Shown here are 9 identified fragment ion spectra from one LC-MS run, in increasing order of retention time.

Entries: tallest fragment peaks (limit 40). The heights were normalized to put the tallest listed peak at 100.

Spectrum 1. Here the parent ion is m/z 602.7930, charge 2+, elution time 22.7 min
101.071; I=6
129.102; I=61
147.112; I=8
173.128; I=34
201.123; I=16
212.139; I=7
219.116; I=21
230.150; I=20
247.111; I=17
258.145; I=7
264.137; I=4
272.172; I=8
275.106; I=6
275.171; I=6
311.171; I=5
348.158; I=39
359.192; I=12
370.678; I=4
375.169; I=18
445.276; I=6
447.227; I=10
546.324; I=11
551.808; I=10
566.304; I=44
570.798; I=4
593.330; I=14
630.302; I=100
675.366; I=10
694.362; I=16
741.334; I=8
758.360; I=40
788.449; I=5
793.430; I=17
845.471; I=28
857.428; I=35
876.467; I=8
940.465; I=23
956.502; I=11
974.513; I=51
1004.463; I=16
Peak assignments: y2 +PR = 272.172 | y5 +PNM[Oxidation] = 630.302 | y6 +Q = 758.360 | y7 +V = 857.428 | y8 +M[Oxidation] = 1004.463 | b2 +TV = 201.123 | b3 +M[Oxidation] = 348.158 | b4 +V = 447.227 | y5-CH4SO = 566.304 | y6-CH4SO = 694.362 | y6-NH3 = 741.334 | y7-CH4SO = 793.430 | y8-CH4SO = 940.465 | a2 = 173.128 | precursor-CH4SO 2+ = 570.798 | internal M[Oxidation]VQ = 375.169 | immonium Q = 101.071
Suggested sequence: TVM[Oxidation]VQPNM[Oxidation]PR
Estimated confidence: confident
Close rivals: none
Formula: C49H85N15O16S2; Neutral mass: 1203.571 Da
Likely also present: TKEGLETGLQK (2+), giving y1 = 147.112 | b2 = 230.150 | y2 = 275.171 | b3 = 359.192 | y4 = 445.276 | y5 = 546.324 | y6 = 675.366 | y7 = 788.449 | y8 = 845.471 | y9 = 974.513

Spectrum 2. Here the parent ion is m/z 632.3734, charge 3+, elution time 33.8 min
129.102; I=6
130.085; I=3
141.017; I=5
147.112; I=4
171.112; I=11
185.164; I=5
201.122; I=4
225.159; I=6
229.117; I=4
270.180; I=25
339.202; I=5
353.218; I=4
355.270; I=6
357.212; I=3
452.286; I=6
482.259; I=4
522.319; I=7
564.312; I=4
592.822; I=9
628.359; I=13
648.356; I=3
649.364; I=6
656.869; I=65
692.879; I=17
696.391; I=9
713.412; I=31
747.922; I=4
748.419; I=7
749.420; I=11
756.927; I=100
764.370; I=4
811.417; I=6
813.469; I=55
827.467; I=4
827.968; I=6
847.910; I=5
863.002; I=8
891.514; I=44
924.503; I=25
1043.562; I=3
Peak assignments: y1 +K = 147.112 | y8 2+ = 522.319 | y10 2+ +PD = 628.359 | y11 2+ +G = 656.869 | y12 2+ +I = 713.412 | y13 2+ +S = 756.927 | y14 2+ +I = 813.469 | y15 2+ +V = 863.002 | y16 2+ +G = 891.514 | b2 +IG = 171.112 | b3 +V = 270.180 | y1-H2O = 129.102 | y1-NH3 = 130.085 | y11-NH3 2+ = 648.356 | y13-H2O 2+ = 747.922 | y13-NH3 2+ = 748.419 | b5-H2O = 452.286 | internal IS = 201.122 | internal GVIS = 357.212
Suggested sequence: IGVISIGPDREQTIIRK
Estimated confidence: confident
Close rivals: none
Formula: C83H147N25O25; From protein: Adenylosuccinate synthetase (purA, A0A2G8ICI1); Position in protein: 409-425; Neutral mass: 1894.098 Da

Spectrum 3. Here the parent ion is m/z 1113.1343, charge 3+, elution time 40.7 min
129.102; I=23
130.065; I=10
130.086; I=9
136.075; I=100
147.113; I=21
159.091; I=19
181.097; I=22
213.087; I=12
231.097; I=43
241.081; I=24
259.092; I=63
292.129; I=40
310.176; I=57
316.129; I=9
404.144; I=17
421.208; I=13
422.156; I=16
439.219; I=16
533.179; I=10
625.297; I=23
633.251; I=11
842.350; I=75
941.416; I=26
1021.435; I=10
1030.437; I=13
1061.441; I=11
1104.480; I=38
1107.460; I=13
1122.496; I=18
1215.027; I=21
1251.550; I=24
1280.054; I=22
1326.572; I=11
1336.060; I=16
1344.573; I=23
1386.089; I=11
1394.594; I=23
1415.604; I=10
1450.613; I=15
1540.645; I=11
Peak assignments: y1 +K = 147.113 | y2 +Y = 310.176 | y3 +E = 439.219 | y4 +W = 625.297 | y6 +GC[Carbamidomethyl] = 842.350 | y7 +V = 941.416 | y8 +Y = 1104.480 | y9 +F = 1251.550 | y19 2+ = 1215.027 | y22 2+ +TEE = 1394.594 | b2 +EE = 259.092 | b3 +Y = 422.156 | y1-H2O = 129.102 | y1-NH3 = 130.086 | y3-H2O = 421.208 | y22-NH3 2+ = 1386.089 | b2-H2O = 241.081 | b3-H2O = 404.144 | b5-H2O = 633.251 | a2 = 231.097 | precursor-NH3 3+ = 1107.460 | internal YQ = 292.129 | internal WE = 316.129 | internal GC[Carbamidomethyl]WE = 533.179 | immonium Y = 136.075 | immonium W = 159.091
Suggested sequence: EEYQTEEGEAKRDDENYFYVGC[Carbamidomethyl]WEYK
Estimated confidence: probable
Close rivals: none
Formula: C147H201N35O53S; From protein: succinate dehydrogenase (sdhA, A0A0S3UKA6); Position in protein: 607-632; Neutral mass: 3336.381 Da

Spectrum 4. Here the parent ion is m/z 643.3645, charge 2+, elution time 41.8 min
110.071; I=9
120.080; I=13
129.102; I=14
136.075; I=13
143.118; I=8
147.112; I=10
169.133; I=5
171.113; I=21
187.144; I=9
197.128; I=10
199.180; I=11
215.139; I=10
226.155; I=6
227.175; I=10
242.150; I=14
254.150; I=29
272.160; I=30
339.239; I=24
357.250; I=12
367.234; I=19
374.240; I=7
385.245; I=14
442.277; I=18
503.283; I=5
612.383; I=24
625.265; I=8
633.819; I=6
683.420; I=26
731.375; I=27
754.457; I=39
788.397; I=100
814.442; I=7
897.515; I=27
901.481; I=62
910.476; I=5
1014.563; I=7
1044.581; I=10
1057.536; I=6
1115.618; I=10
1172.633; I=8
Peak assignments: y1 +K = 147.112 | y3 +NI = 374.240 | y4 +E = 503.283 | y6 +PM = 731.375 | y7 +G = 788.397 | y8 +I = 901.481 | y9 +I = 1014.563 | y10 +T = 1115.618 | y11 +G = 1172.633 | b2 +LG = 171.113 | b3 +T = 272.160 | b4 +I = 385.245 | y1-H2O = 129.102 | b3-H2O = 254.150 | b4-H2O = 367.234 | a2 = 143.118 | a4 = 357.250 | internal TI-CO = 187.144 | internal TI-H2O = 197.128 | internal II-CO = 199.180 | internal TI = 215.139 | internal II = 227.175
Suggested sequence: LGTIIGPMENIK
Estimated confidence: confident
Close rivals: none
Formula: C57H100N14O17S; Neutral mass: 1284.714 Da

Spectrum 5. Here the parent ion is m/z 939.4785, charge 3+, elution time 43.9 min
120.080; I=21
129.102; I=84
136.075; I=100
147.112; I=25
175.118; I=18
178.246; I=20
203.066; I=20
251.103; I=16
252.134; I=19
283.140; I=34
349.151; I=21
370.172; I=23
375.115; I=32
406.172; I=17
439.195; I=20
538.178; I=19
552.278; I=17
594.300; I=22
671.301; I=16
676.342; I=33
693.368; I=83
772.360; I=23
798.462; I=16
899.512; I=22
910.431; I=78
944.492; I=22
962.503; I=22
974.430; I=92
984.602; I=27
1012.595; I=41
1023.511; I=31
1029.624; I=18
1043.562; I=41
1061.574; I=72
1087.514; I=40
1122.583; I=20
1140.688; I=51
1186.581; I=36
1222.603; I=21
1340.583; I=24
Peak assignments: y1 +K = 147.112 | y7 2+ = 439.195 | y8 +P = 974.430 | y9 +L = 1087.514 | y10 +V = 1186.581 | b5 = 594.300 | b6 +V = 693.368 | b9 +PAT = 962.503 | b10 +V = 1061.574 | y1-H2O = 129.102 | y8-CH4SO = 910.431 | y9-CH4SO = 1023.511 | y10-CH4SO = 1122.583 | b6-NH3 = 676.342 | b9-H2O = 944.492 | b10-H2O = 1043.562 | internal PAN = 283.140 | internal PANS = 370.172 | immonium F = 120.080 | immonium Y = 136.075
Suggested sequence: QLHSQVPATVPANSSIVLPM[Oxidation]SFYADK
Estimated confidence: probable
Close rivals: none
Formula: C126H198N32O39S; Neutral mass: 2815.414 Da

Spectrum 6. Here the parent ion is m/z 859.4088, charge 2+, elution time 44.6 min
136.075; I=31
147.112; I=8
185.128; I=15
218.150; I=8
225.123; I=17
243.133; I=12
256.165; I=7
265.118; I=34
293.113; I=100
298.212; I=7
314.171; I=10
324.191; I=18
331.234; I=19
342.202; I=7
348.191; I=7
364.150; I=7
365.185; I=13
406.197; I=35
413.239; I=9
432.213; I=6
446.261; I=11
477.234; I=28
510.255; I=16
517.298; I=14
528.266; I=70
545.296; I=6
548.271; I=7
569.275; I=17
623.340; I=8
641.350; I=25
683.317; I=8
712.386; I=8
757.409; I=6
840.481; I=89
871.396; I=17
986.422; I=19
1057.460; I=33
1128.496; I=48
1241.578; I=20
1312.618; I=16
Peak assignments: y1 +K = 147.112 | y3 +SM = 365.185 | y5 +GF = 569.275 | y6 +N = 683.317 | y8 +ST = 871.396 | y9 +D = 986.422 | y10 +A = 1057.460 | y11 +A = 1128.496 | y12 +L = 1241.578 | y13 +A = 1312.618 | b2 +YE = 293.113 | b3 +I = 406.197 | b4 +A = 477.234 | a2 = 265.118 | internal IA = 185.128 | internal EI-H2O = 225.123 | internal EI = 243.133 | internal ALA = 256.165 | internal IAL = 298.212 | internal EIA = 314.171 | immonium Y = 136.075
Suggested sequence: YEIALAADSTNGFSMK
Estimated confidence: confident
Close rivals: none
Formula: C75H116N18O26S; Neutral mass: 1716.803 Da

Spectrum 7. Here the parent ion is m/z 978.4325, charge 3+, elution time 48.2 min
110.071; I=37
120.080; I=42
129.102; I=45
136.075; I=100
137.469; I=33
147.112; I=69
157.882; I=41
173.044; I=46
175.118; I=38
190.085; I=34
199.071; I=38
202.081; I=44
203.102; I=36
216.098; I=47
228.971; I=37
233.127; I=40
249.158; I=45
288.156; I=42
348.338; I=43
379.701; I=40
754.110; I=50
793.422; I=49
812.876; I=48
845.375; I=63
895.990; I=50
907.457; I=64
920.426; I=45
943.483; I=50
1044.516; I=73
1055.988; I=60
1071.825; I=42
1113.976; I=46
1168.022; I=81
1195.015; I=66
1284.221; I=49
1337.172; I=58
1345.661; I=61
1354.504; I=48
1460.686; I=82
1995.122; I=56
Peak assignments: y1 +R = 175.118 | y7 = 793.422 | y8 +N = 907.457 | y9 +H = 1044.516 | y12 +MAV = 1345.661 | y13 +D = 1460.686 | y21 2+ = 1195.015 | a2 = 203.102 | immonium H = 110.071 | immonium F = 120.080 | immonium Y = 136.075
Suggested sequence: ETSNIYDGSQFC[Carbamidomethyl]ADMAVHNVIGDSFR
Estimated confidence: probable
Close rivals: none
Formula: C124H185N35O44S2; From protein: Urocanate hydratase (hutU, A0A2A6EE48); Position in protein: 548-573; Neutral mass: 2932.276 Da

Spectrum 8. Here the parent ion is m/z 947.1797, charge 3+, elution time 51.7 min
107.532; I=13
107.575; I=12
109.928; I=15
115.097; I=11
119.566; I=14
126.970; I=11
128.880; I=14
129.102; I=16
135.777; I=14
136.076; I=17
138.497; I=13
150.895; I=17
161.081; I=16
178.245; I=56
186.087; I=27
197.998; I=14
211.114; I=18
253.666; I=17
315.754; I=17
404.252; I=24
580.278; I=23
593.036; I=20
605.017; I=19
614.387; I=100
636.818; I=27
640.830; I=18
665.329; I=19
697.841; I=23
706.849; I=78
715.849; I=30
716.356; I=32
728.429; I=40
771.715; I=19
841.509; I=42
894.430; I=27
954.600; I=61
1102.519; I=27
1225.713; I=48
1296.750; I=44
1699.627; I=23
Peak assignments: y4 = 404.252 | y6 +PL = 614.387 | y7 +N = 728.429 | y8 +I = 841.509 | y9 +L = 954.600 | y12 +GDV = 1225.713 | y13 +A = 1296.750 | b2 +GQ = 186.087 | b10 = 1102.519 | b11 2+ +G = 580.278 | b12 2+ +L = 636.818 | b13 2+ +G = 665.329 | b14 2+ +T = 715.849 | y1-H2O = 129.102 | b14-H2O 2+ = 706.849 | b14 2+ M+1 = 716.356
Suggested sequence: GQTEDIHHAIGLGTIAGDVLINPLGLSK
Estimated confidence: probable
Close rivals: none
Formula: C125H207N35O40; Neutral mass: 2838.517 Da

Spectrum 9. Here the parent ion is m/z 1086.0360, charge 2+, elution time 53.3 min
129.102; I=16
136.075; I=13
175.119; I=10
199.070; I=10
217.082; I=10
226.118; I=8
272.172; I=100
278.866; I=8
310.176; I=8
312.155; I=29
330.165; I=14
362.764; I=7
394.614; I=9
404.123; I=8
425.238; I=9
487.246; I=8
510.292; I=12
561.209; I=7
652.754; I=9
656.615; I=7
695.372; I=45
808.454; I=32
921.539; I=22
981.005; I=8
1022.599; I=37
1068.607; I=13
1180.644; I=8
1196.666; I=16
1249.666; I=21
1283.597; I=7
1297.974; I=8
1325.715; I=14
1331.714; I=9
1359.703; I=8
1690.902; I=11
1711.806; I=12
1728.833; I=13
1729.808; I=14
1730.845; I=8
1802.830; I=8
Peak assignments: y2 +YK = 310.176 | y4 +SL = 510.292 | y6 +GQ = 695.372 | y7 +L = 808.454 | y8 +I = 921.539 | y9 +F = 1068.607 | y10 +Q = 1196.666 | y11 +E = 1325.715 | y14 +C[Carbamidomethyl]NE = 1728.833 | b2 +ES = 217.082 | b3 +L = 330.165 | y1-H2O = 129.102 | y14-NH3 = 1711.806 | b2-H2O = 199.070 | b3-H2O = 312.155 | b4-H2O = 425.238 | internal C[Carbamidomethyl]NE = 404.123 | immonium Y = 136.075
Suggested sequence: ESLIC[Carbamidomethyl]NEEQFILGQSLYK
Estimated confidence: confident
Close rivals: none
Formula: C96H151N23O32S; From protein: Uncharacterized protein (PI172_2363, A0AAD1BLZ2); Position in protein: 42-59; Neutral mass: 2170.057 Da

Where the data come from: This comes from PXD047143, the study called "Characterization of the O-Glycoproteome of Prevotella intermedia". Sample organism: Prevotella intermedia ATCC 25611 = DSM 20706. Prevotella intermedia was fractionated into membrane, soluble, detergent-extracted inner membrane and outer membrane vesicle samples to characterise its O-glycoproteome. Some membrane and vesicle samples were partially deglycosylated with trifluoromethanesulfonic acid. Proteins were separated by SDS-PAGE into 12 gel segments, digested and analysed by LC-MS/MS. Experimental condition: strain: ATCC 25611. The peptides come from proteins digested with trypsin. Which instrument? Orbitrap Fusion Lumos.